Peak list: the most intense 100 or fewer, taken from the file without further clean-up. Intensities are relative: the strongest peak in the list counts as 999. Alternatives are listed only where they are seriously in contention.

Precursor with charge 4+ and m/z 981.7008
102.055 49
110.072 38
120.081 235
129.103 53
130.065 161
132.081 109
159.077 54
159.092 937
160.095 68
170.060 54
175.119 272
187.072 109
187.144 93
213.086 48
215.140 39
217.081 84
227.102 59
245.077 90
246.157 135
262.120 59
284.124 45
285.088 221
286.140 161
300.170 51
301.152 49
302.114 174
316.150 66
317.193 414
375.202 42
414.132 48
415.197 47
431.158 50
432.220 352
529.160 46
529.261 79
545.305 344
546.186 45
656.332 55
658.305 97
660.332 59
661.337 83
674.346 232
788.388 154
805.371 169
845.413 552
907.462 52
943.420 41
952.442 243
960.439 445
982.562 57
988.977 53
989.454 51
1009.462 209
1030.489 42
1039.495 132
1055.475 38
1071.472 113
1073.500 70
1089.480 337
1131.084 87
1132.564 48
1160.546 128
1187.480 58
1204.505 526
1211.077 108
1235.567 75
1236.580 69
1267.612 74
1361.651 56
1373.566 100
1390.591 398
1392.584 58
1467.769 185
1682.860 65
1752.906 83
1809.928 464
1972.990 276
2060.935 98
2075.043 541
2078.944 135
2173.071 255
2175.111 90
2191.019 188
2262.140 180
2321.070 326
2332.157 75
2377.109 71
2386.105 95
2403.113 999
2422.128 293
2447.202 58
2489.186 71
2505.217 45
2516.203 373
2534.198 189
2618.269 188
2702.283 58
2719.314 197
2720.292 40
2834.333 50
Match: KGDEVEFFGPEIENFTHTIETIWDEDGNELDAAR
Probability: 99%
Alternative assignments: nothing close
PTMs: none; Molecular formula: C173H251N43O62; Monoisotopic mass: 3922.7810 Da; Matched intensity: 64%; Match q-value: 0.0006; Order not fixed by the main ion series: K1-D3, E4-V5, P10-E11, I12-I19
Peak annotations: 102.055 immonium E, 110.072 immonium H, 120.081 immonium F, 159.077 internal DA-CO, 159.092 immonium W, 160.095 immonium W iso1, 175.119 y_1, 187.072 internal DA, 187.144 internal TI-CO, 215.140 internal TI, 217.081 internal DE-CO, 227.102 internal PE, 245.077 internal DE, 246.157 y_2, 262.120 internal NF, 284.124 b_3-NH3, 300.170 y_3-NH3, 301.152 b_3, 302.114 internal WD, 317.193 y_3, 415.197 y_4-NH3, 431.158 internal WDE, 432.220 y_4, 529.261 b_5, 545.305 y_5, 546.186 internal WDED, 656.332 y_6-H2O, 658.305 b_6, 674.346 y_6, 788.388 y_7, 805.371 b_7, 845.413 y_8, 943.420 y_9-NH3, 952.442 b_8, 960.439 y_9, 1009.462 b_9, 1030.489 b_18-H2O++, 1071.472 y_10-H2O, 1089.480 y_10, 1160.546 b_20++, 1187.480 y_11-NH3, 1204.505 y_11, 1211.077 b_21++, 1235.567 b_11, 1236.580 b_11 iso1, 1267.612 b_22++, 1373.566 y_12-NH3, 1390.591 y_12, 2060.935 b_18-NH3, 2191.019 b_19, 2403.113 b_21-H2O, 2516.203 b_22-H2O, 2534.198 b_22, 2702.283 b_23-H2O

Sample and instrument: The sample material stems from Bacillus subtilis subsp. subtilis str. 168. Experimental condition: strain: 168. Cleaved with trypsin. Measured on Q Exactive.